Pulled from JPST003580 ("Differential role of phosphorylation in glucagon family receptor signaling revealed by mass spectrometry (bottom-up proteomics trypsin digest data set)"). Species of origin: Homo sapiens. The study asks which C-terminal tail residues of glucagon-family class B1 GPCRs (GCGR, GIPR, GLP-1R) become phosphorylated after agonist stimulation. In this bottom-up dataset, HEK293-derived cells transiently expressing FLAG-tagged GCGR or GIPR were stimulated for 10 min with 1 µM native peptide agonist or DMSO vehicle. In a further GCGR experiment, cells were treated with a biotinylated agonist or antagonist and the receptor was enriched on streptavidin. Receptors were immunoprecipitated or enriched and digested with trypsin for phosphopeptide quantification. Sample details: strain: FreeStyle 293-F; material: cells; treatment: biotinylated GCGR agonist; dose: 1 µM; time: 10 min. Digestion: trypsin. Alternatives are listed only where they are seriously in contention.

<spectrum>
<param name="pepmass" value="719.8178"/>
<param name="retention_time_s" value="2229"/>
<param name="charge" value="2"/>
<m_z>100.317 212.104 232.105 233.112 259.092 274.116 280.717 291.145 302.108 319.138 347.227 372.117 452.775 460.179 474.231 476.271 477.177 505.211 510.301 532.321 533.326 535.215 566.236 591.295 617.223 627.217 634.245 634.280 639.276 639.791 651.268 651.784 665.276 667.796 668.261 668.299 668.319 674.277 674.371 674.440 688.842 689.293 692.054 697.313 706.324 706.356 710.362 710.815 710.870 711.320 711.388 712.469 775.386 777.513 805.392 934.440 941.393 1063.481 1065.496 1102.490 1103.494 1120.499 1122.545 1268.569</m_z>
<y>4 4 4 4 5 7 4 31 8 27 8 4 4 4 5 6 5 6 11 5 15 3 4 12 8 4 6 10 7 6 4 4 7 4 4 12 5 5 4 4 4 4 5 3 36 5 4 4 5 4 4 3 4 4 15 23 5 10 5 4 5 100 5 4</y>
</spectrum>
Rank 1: [Carbamidomethyl]-NFGEEVDDESLK
Conf.: likely
Measured neutral mass: 1437.621 Da
Annotation:
mz,ion
259.092,internal EE
291.145,a2
302.108,b2-NH3
319.138,b2
347.227,y3
476.271,y4
505.211,b4
591.295,y5
617.223,b5-NH3
634.245,b5
634.280,y11^2
689.293,y6-NH3
706.324,y6
710.815,parent-H2O^2
711.320,parent-NH3^2
805.392,y7
934.440,y8
1063.481,y9
1102.490,y10-H2O
1103.494,y10-NH3
1120.499,y10